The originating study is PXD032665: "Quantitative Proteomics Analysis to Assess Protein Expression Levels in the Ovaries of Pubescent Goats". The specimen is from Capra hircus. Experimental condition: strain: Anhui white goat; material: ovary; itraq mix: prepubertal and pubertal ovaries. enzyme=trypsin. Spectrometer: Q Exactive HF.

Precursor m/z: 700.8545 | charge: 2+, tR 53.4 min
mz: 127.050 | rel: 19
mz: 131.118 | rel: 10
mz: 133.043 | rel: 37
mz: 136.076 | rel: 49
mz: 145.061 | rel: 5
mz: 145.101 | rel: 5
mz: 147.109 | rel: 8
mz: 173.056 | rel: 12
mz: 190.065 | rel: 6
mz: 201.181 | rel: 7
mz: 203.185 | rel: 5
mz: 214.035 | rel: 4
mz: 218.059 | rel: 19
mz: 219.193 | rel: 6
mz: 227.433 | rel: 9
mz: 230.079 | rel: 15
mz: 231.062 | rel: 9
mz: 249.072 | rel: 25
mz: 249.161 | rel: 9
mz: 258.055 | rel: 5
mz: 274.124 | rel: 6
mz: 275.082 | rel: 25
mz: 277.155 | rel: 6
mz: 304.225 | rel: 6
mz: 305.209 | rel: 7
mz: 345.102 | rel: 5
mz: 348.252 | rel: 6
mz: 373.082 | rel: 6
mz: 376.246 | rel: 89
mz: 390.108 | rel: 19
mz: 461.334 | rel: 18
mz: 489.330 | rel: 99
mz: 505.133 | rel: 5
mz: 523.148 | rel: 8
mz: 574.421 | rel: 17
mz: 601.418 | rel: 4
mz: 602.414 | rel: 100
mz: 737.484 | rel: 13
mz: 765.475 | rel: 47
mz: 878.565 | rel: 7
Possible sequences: {"[iTRAQ8plex]-ALLYLC[Carbamidomethyl]GGDD": "99%"}
PTMs: an iTRAQ 8-plex tag on the N-terminus and carbamidomethylation on C6
Intensity explained: 85%
Cleavages seen: 6 of 9
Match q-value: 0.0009
Neutral mass: 1399.694 Da
Stretches of unproven order: C6-G8
Ions assigned:
ion	m/z
y2	249.072
y5	523.148
b1	376.246
b2	489.330
b3	602.414
b4	765.475
b5	878.565
y2-H2O	231.062
y4-H2O	345.102
y5-H2O	505.133
a1	348.252
a2	461.334
a3	574.421
a4	737.484
internal GD-CO	145.061
internal GD	173.056
internal C[Carbamidomethyl]G-CO	190.065
internal C[Carbamidomethyl]G	218.059
internal LY-CO	249.161
internal C[Carbamidomethyl]GG	275.082
internal LY	277.155
internal C[Carbamidomethyl]GGD	390.108
imm. C(cam)	133.043
imm. Y	136.076
cleaved tag	305.209